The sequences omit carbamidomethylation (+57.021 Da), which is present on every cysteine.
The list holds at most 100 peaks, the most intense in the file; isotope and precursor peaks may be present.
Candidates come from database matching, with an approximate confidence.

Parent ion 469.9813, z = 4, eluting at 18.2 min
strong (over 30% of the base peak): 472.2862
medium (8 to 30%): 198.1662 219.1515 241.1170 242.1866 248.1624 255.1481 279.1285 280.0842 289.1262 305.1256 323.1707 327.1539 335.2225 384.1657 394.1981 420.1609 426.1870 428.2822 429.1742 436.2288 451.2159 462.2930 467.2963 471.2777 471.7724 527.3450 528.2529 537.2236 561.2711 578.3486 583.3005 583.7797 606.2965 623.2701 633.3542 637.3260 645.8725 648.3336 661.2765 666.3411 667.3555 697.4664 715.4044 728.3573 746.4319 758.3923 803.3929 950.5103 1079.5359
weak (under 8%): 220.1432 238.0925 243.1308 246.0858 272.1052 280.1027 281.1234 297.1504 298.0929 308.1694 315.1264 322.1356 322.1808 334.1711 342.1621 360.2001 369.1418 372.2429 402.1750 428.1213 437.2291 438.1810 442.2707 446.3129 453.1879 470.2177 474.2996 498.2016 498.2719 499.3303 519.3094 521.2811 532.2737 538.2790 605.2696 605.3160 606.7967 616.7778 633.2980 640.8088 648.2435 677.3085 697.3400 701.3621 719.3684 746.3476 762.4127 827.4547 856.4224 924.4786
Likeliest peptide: HCKPIYQFHGLYGEK - fairly high, 90%
Calculated mass: 1875.9090 Da
Bond coverage: 4 of 14
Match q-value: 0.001
Species: Mus musculus
Residues whose order the peaks leave open: H1-C2, P4-F8, G10-K15
Matched peaks:
b2-H2O	280.0842
b2	298.0929
b3	426.1870
b9²⁺	606.2965
b9²⁺ M+1	606.7967
y6-H2O	648.3336
y6	666.3411
y7	803.3929

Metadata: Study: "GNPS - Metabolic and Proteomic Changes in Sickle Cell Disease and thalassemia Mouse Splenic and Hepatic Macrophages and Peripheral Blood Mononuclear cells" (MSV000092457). The sample under study is from Mus musculus. Experimental condition: material: spleen macrophages; health: beta-thalassemia; genotype: Hbbth3/+ (heterozygous beta1/beta2 globin deletion). The protein sample was treated with trypsin for digestion. For these measurements the instrument was timsTOF Pro 2.